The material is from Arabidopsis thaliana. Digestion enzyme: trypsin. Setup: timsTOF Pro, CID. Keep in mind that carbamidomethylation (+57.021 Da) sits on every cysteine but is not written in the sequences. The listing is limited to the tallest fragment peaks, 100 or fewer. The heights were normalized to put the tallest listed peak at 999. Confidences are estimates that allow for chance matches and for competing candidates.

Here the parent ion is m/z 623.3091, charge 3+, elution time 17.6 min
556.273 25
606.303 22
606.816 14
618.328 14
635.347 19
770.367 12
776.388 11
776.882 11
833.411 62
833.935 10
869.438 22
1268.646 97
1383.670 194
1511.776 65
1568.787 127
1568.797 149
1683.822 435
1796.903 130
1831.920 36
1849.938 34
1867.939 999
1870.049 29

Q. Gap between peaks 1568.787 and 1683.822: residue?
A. For a gap of 115.035, the match is aspartate (D), with residue mass 115.027.

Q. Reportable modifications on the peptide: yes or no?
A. Yes. What should be reported: deamidation on N6.

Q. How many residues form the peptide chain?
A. Number of residues: 16.

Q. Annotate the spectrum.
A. 770.367 -> y6, 869.438 -> y7, 1268.646 -> y10, 1383.670 -> y11, 1511.776 -> y12, 1568.787 -> y13, 1683.822 -> y14, 1796.903 -> y15, 776.388 -> y13-NH3++, 833.411 -> y14-H2O++, 1867.939 -> parent

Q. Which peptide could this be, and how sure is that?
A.
1. ALDGKN[Deamidated]GWRVEQSHNR - 0.98

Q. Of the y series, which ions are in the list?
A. y6, y7, y10, y11, y12, y13, y14 and y15.

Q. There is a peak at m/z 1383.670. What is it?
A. m/z 1383.670 is y11: the last 11 residues (NGWRVEQSHNR), charge 1+.

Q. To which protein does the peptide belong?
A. Serine/arginine-rich splicing factor RSZ22 (RSZ22, O81126), residues 57 to 72 (not unique: other genes encoding it, 1).